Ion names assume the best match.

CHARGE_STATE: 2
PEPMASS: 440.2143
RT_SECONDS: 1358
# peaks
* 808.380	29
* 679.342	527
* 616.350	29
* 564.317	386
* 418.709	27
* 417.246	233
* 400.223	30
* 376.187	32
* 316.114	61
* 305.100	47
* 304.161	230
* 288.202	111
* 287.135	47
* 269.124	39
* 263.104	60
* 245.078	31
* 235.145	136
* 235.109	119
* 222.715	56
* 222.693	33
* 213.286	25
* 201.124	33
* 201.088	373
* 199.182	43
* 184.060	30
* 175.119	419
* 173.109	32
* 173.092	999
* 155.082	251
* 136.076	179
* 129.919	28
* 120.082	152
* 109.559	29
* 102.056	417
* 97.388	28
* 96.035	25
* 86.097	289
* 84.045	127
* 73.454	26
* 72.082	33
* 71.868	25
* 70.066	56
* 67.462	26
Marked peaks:
175.12 → y1
304.16 → y2
417.25 → y3
564.32 → y4
679.34 → y5
808.38 → y6
201.09 → b2
316.11 → b3
287.14 → y2-NH3
400.22 → y3-NH3
173.09 → a2
235.11 → internal-DF-CO
245.08 → internal-ED
263.10 → internal-DF
376.19 → internal-DFL
84.05 → imm E-H2O
86.10 → imm L/I
102.06 → imm E
120.08 → imm F
Proposed peptide: AEDFLER (high)
Theoretical neutral mass: 878.4134 Da; Cleavages seen: 6 of 6; Source protein: 40S ribosomal protein S9 (SMACR_05394, A0A8S8ZKU2); Observed mass: 878.414 Da

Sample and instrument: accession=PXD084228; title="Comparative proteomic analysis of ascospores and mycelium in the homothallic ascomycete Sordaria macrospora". The analysed material came from Sordaria macrospora. The sample: genotype: wild type; medium: SWG medium. Proteins were cut into peptides with trypsin. Fragmentation was carried out by HCD, with Q Exactive HF as the instrument.